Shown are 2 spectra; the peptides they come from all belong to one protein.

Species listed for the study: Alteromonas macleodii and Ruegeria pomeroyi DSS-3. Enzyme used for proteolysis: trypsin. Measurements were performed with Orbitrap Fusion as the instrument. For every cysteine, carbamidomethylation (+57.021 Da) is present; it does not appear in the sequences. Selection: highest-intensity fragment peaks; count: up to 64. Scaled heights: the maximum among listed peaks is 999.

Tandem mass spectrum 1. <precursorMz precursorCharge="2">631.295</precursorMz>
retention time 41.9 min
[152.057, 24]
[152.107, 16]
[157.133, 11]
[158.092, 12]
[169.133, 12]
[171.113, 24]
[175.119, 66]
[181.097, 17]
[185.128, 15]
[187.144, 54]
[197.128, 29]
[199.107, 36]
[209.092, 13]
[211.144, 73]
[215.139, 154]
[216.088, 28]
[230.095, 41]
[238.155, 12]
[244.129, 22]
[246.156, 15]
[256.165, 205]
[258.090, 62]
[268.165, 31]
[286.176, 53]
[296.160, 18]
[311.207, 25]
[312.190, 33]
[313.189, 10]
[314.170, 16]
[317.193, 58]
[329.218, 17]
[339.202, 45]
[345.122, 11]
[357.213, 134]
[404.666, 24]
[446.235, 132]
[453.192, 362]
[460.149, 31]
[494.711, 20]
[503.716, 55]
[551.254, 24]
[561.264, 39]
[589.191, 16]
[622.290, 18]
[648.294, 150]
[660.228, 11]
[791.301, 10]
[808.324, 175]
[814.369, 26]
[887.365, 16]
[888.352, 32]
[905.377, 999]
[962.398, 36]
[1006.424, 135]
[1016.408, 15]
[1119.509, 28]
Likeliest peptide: AALTPCSDEAAR, high
Interpreted peaks: 905.377 = y(8)+; 453.192 = y(8)++; 256.165 = b(3)+; 808.324 = y(7)+; 215.139 = internal-LT; 648.294 = y(6)+; 1006.424 = y(9)+; 357.213 = b(4)+; 446.235 = y(4)+; 175.119 = y(1)+; 258.090 = internal-PC; 317.193 = y(3)+; 503.716 = y(9)++; 187.144 = internal-LT-CO; 286.176 = internal-ALT; 339.202 = b(4)-H2O+; 230.095 = internal-PC-CO; 561.264 = y(5)+; 199.107 = internal-TP; 312.190 = internal-LTP; 888.352 = y(8)-NH3+; 268.165 = internal-ALT-H2O; 460.149 = internal-PCSD; 197.128 = internal-LT-H2O; 1119.509 = y(10)+; 551.254 = y(10)-H2O++; 171.113 = internal-TP-CO; 404.666 = y(7)++; 494.711 = y(9)-H2O++; 622.290 = prec-H2O++; 181.097 = internal-TP-H2O; 329.218 = a(4)+; 887.365 = y(8)-H2O+; 589.191 = internal-PCSDE; 185.128 = internal-AL; 246.156 = y(2)+; 158.092 = y(1)-NH3+; 238.155 = b(3)-H2O+; 345.122 = internal-PCS; 660.228 = internal-PCSDEA; 157.133 = internal-AL-CO; 791.301 = y(7)-NH3+

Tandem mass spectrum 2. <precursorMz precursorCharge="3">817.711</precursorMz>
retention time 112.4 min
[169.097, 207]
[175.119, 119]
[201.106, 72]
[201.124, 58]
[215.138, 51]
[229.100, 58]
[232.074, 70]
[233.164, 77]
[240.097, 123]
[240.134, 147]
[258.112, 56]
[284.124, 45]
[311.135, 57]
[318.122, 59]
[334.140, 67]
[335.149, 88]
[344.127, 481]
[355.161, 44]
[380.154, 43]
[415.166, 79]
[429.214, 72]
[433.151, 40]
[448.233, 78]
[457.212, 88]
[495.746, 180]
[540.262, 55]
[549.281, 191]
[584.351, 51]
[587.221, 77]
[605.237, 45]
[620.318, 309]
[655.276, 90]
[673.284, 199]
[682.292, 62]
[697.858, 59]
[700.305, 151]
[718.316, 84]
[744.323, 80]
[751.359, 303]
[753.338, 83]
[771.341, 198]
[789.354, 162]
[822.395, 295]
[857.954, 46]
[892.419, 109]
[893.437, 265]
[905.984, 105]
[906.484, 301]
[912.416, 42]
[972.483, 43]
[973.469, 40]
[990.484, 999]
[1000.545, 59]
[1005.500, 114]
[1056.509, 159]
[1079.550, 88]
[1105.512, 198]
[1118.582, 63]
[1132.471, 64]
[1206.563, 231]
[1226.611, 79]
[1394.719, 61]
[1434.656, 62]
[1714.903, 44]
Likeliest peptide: ACGGSATLAPMDITDPAAMATLCR, high
Interpreted peaks: 990.484 = y(9)+; 344.127 = internal-PMD; 620.318 = y(5)+; 751.359 = y(6)+; 822.395 = y(7)+; 893.437 = y(8)+; 1206.563 = y(11)+; 169.097 = internal-AP; 673.284 = internal-PMDITD; 1105.512 = y(10)+; 771.341 = b(9)-H2O+; 549.281 = y(4)+; 495.746 = y(9)++; 789.354 = b(9)+; 700.305 = b(8)-H2O+; 240.134 = internal-PAA; 175.119 = y(1)+; 457.212 = internal-PMDI; 335.149 = y(2)+; 718.316 = b(8)+; 415.166 = internal-APMD; 448.233 = y(3)+; 587.221 = b(7)-H2O+; 201.106 = internal-PM-CO; 232.074 = b(2)+; 1132.471 = b(12)+; 318.122 = y(2)-NH3+; 229.100 = internal-PM; 215.138 = internal-TL; 284.124 = internal-DPA; 605.237 = b(7)+; 355.161 = internal-DPAA; 972.483 = y(9)-H2O+; 433.151 = b(5)+

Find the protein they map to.
Oxidoreductase, short-chain dehydrogenase/reductase family (SPO2679, Q5LQ17, Ruegeria pomeroyi).

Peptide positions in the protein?
ACGGSATLAPMDITDPAAMATLCR (50-73), AALTPCSDEAAR (198-209).

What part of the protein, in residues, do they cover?
36 of 214 residues, which is 17%.